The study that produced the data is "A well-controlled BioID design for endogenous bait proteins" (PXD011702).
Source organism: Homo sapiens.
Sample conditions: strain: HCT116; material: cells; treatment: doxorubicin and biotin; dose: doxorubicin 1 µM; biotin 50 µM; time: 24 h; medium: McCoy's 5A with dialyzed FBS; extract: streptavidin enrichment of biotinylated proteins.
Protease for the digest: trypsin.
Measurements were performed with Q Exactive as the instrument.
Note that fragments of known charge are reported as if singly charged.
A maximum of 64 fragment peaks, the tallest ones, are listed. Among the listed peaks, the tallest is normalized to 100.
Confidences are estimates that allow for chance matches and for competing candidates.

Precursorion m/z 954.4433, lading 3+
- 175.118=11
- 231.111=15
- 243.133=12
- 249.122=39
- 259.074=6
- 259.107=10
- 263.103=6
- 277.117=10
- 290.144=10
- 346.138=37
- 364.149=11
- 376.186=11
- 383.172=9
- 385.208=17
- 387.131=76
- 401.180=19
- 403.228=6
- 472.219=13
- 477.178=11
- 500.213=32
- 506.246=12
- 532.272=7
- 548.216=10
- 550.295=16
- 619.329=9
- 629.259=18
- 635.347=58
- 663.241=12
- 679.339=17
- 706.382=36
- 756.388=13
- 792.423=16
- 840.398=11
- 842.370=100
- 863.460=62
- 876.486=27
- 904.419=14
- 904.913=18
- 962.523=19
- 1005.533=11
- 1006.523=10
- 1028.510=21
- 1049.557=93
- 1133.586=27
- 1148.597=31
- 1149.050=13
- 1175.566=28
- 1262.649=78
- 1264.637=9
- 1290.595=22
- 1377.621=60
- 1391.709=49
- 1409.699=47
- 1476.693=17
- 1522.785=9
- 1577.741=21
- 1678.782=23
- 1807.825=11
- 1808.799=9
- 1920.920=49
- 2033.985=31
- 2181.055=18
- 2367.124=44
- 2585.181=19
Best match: EFSMADFLLETTVSDFGQSHLTEEK - very strong, 99%
Modifications: none
Elemental formula: C126H189N29O45S
Theoretical neutral mass: 2860.3113 Da
Precursor error: -1.1 ppm
Matched intensity: 37%
Backbone bonds with an ion: 17 of 24
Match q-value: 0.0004
From protein: HAUS augmin-like complex subunit 6 (HAUS6, Q7Z4H7)
Protein positions: 633-657
Measured neutral mass: 2860.308 Da
Residues whose order the peaks leave open: E1-F2, A5-D6, G17-S19, T22-K25
Explained peaks: 249.122 a2; 259.107 b2-H2O; 277.117 b2; 346.138 b3-H2O; 364.149 b3; 376.186 internal DFL; 477.178 b4-H2O; 506.246 y4; 548.216 b5-H2O; 619.329 y5; 663.241 b6-H2O; 756.388 y6; 904.419 y16^2; 904.913 y16^2+i; 1028.510 y9; 1175.566 y10; 1290.595 y11; 1377.621 y12; 1476.693 y13; 1577.741 y14; 1678.782 y15; 1807.825 y16; 1920.920 y17; 2033.985 y18; 2181.055 y19; 2367.124 y21; 2585.181 y23